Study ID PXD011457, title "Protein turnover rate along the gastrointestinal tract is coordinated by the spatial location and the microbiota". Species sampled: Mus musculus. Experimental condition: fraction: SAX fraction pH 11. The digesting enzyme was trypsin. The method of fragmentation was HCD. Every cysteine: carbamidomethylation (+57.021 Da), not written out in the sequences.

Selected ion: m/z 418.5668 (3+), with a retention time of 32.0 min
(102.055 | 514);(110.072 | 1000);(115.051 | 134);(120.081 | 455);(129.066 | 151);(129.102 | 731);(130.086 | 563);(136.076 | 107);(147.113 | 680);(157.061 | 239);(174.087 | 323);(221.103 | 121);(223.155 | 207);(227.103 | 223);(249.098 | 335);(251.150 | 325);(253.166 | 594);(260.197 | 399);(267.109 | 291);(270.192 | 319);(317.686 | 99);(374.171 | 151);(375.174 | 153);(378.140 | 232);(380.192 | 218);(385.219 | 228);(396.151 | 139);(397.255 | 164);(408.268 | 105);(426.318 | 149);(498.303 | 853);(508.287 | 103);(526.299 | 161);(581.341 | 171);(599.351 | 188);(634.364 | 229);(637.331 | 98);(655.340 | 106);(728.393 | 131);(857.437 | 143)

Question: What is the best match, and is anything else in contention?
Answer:
1. IRLDTEEHLK - 0.99

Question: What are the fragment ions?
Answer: 147.11 y1, 260.20 y2, 397.26 y3, 526.30 y4, 655.34 y5, 270.19 b2, 498.30 b4, 599.35 b5, 728.39 b6, 857.44 b7, 129.10 y1-H2O, 130.09 y1-NH3, 508.29 y4-H2O, 637.33 y5-H2O, 253.17 b2-NH3, 581.34 b5-H2O, 223.16 int. HL-CO, 249.10 int. EH-H2O, 251.15 int. HL, 267.11 int. EH, 378.14 int. EEH-H2O, 380.19 int. EHL, 385.22 int. RLD, 396.15 int. EEH, 102.06 imm. E, 110.07 imm. H